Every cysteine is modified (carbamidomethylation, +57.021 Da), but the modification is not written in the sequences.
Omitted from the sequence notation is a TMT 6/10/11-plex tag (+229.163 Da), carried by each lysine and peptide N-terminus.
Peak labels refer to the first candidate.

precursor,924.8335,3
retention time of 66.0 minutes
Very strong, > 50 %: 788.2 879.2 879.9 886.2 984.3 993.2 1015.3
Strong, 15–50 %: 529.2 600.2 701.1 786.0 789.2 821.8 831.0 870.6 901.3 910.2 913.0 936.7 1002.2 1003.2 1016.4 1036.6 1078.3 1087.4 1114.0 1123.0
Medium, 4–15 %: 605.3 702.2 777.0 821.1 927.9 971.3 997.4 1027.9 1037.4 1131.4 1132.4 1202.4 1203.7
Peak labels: 879.9 is y17++, 886.2 is b14++, 993.2 is b16++, 788.2 is y8, 1015.3 is b7, 936.7 is b15++, 1036.6 is b17++, 1016.4 is b7 isotope, 821.8 is b13++ or y16-H2O++, 529.2 is y5, 701.1 is y7, 789.2 is y8 isotope, 786.0 is b12++, 901.3 is y9, 600.2 is y6, 1087.4 is b18++, 1002.2 is y10, 831.0 is y16++, 1131.4 is y11, 702.2 is y7 isotope, 1132.4 is y11 isotope, 1202.4 is y12, 997.4 is b7-H2O, 605.3 is b9++
Interpretation: RPLGNFTPPPTYAETLSTAPVASR (secure, 99%)
Modified residues: only the fixed ones
Intensity explained: 68%
From protein: Synaptopodin (Synpo, Q8CC35)
Protein positions: 541-564
Observed mass: 2771.479 Da
Order not shown by the fragments: R1-T7, P10-Y12, P20-R24

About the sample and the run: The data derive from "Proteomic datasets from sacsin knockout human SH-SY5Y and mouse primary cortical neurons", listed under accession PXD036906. Taxon: Mus musculus. The sample was digested using trypsin. The technique used to fragment the peptides was CID. MS2 resolution: low (0.5 m/z tolerance).